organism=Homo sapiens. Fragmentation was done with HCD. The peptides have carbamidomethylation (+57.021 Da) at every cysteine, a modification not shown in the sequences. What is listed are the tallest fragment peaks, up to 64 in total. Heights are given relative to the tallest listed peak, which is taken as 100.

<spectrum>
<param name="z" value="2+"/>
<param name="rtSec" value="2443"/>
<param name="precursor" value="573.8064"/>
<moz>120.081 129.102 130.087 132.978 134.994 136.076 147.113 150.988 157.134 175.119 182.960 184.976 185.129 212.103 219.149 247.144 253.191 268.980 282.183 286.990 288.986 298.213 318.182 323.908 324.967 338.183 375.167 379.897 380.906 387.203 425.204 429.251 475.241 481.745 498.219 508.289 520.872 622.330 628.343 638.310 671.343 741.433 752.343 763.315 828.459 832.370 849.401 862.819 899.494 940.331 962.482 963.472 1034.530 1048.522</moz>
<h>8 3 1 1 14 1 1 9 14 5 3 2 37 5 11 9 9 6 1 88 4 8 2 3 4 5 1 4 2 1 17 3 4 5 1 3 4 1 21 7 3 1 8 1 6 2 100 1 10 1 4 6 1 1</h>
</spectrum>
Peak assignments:
136.076  imm. Y
157.134  a_2
175.119  y_1
185.129  b_2
212.103  int(PN)
282.183  int(AIP)
298.213  b_3
338.183  y_2
375.167  int(PNY)
425.204  y_6++
475.241  y_3
481.745  y_7++
638.310  y_4
752.343  y_5
832.370  y_6-NH3
849.401  y_6
962.482  y_7
Proposed peptides: {"LAIPNYHYR": "99%"}
Formula: C54H79N15O13
Error: +0.1 ppm
Explained intensity: 47%
Cleavages seen: 7 of 8
Source protein: Hydroperoxide isomerase ALOXE3 (ALOXE3, Q9BYJ1)
Organism: Homo sapiens
Residues whose order the peaks leave open: L1-A2